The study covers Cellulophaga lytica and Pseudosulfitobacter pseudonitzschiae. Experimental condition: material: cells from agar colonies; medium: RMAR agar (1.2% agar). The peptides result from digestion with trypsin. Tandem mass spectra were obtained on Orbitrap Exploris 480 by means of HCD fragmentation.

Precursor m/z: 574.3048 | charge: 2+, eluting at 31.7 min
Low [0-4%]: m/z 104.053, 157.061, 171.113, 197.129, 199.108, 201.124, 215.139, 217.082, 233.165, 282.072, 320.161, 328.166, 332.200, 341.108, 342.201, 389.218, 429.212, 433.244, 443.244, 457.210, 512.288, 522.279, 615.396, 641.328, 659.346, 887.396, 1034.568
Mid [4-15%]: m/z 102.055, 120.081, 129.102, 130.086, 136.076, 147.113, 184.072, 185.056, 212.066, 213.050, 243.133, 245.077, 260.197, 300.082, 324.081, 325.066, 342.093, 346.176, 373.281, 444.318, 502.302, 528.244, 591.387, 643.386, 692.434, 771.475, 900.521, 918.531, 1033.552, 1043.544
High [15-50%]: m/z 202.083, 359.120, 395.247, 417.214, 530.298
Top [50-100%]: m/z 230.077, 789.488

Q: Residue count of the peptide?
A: 10 residues.

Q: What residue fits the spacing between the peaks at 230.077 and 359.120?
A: With a residue mass of 129.043, glutamate (E) matches the gap of 129.043.

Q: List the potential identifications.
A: NDEPTFAILK (99%)

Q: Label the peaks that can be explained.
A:
  147.113 y1
  260.197 y2
  373.281 y3
  444.318 y4
  591.387 y5
  692.434 y6
  789.488 y7
  395.247 y7²⁺
  918.531 y8
  1033.552 y9
  230.077 b2
  359.120 b3
  129.102 y1-H2O
  130.086 y1-NH3
  771.475 y7-H2O
  900.521 y8-H2O
  212.066 b2-H2O
  213.050 b2-NH3
  341.108 b3-H2O
  342.093 b3-NH3
  202.083 a2
  171.113 internal PT-CO
  199.108 internal PT
  217.082 internal DE-CO
  245.077 internal DE
  320.161 internal TFA
  328.166 internal PTF-H2O
  346.176 internal PTF
  417.214 internal PTFA
  433.244 internal TFAI
  530.298 internal PTFAI
  643.386 internal PTFAIL
  102.055 imm E
  120.081 imm F

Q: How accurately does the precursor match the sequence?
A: Calculated m/z 574.3033 implies an error of +2.6 ppm.

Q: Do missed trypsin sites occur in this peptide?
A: The peptide contains none.